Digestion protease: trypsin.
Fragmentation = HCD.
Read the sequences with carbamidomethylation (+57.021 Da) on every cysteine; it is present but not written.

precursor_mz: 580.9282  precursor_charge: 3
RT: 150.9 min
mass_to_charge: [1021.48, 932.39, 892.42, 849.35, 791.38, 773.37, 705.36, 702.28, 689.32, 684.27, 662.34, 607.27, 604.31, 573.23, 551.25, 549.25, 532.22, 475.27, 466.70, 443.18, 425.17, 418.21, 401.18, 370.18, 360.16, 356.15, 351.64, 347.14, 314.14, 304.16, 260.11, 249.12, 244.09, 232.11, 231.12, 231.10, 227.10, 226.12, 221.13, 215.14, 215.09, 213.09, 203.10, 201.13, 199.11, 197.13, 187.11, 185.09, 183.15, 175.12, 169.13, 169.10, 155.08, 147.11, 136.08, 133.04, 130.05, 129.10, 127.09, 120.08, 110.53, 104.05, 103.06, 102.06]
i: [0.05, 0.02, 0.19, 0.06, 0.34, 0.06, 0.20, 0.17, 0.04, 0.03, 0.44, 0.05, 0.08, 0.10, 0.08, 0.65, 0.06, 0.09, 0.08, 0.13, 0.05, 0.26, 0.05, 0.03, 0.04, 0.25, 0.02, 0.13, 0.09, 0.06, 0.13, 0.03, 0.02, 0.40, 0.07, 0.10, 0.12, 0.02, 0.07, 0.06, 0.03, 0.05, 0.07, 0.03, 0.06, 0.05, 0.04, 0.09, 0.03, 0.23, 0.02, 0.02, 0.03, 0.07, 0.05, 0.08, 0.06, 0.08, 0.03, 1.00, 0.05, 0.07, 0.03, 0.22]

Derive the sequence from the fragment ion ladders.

Neutral mass 1739.763 Da (precursor m/z 580.9282, 3+).

y series, read from the C-terminus, beginning at water plus a proton (19.018):
y1 175.12: +156.10 = R
y2 304.16: +129.04 = tentatively E
y3 418.21: +114.05 = N
y4 549.25: +131.04 = M
y5 662.34: +113.09 = L/I
y6 791.38: +129.04 = E
y7 892.42: +101.04 = T
Last y ion to whole peptide (MH+): 848.35 = residues left unassigned

With a proton (1.007) as the starting point, the b ladder from the N-terminus reads:
b2 260.11: +259.10 = a gap, perhaps C(+57.02) + V, or M + Q
b3 347.14: +87.03 = S
b5 573.23: +226.09 = a gap, perhaps E + P
b6 702.28: +129.05 = E
b7 849.35: +147.07 = F

What the steps support is {259.10}S{226.09}EFTELMN{129.04}R; they leave the rest open. L stands for leucine or isoleucine, which have the same mass.

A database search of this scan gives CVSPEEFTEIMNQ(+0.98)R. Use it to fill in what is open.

259.10 = C(+57.02)V (calculated 259.099)
226.09 = PE (calculated 226.095)
129.04 = Q(+0.98) (calculated 129.043)
Total: 1739.749 Da calculated, 1739.763 Da from the precursor.

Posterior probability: 0.99
Assigned peaks:
* 102.06 = Imm-E
* 104.05 = Imm-M
* 120.08 = Imm-F
* 133.04 = a1
* 169.10 = int. VS-H2O
* 175.12 = y1
* 185.09 = int. SP
* 187.11 = int. VS
* 199.11 = int. PE-CO
* 221.13 = int. FT-CO
* 227.10 = int. PE
* 231.12 = int. FT-H2O
* 232.11 = a2
* 244.09 = int. NQ(+0.98)
* 249.12 = int. FT
* 260.11 = b2
* 304.16 = y2
* 314.14 = int. SPE
* 347.14 = b3
* 356.15 = int. PEE
* 401.18 = y3-NH3
* 418.21 = y3
* 443.18 = int. SPEE
* 532.22 = y4-NH3
* 549.25 = y4
* 573.23 = b5
* 662.34 = y5
* 684.27 = b6-H2O
* 702.28 = b6
* 773.37 = y6-H2O
* 791.38 = y6
* 849.35 = b7
* 892.42 = y7
* 932.39 = b8-H2O
* 1021.48 = y8-H2O